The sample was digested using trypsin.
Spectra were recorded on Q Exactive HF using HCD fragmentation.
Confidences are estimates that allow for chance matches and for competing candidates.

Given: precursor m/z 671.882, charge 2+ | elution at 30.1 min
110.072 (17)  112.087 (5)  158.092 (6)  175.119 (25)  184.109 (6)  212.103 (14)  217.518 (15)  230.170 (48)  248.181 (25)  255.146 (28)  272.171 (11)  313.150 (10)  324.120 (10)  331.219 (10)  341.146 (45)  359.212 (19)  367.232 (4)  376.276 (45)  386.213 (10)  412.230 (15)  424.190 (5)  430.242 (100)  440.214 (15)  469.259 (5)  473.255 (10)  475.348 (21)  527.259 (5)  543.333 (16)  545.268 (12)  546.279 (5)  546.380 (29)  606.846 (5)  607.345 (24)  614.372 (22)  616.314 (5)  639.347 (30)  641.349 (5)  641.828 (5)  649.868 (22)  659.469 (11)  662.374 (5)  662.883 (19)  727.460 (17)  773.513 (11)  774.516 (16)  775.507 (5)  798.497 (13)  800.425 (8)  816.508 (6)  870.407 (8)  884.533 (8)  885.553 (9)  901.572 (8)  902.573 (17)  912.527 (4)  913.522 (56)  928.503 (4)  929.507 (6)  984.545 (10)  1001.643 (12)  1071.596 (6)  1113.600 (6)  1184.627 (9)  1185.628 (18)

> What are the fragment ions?
y1 +R at 175.119, y2 +P at 272.171, y5 +N(+0.98)GT at 545.268, y6 +A at 616.314, y8 +AL at 800.425, y10 +AL at 984.545, b1 +(+229.16)-E at 359.212, b2 +A at 430.242, b3 +L at 543.333, b4 +A at 614.372, b5 +L at 727.460, b6 +A at 798.497, b7 +N(+0.98) at 913.522, b9 +GT at 1071.596, y1-NH3 at 158.092, y2-NH3 at 255.146, y4-H2O at 412.230, y5-H2O at 527.259, a1 at 331.219, p-H2O++ at 662.883, imm R-NH3 at 112.087, whole tag at 230.170

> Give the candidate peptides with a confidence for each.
{"(+229.16)-EALALAN(+0.98)GTPR": "95%"}

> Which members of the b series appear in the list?
b1, b2, b3, b4, b5, b6, b7 and b9.

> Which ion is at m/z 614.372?
m/z 614.372: b4, the first 4 residues (EALA), charge 1+.

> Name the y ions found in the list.
y1, y2, y5, y6, y8 and y10.

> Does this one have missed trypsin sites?
None were missed.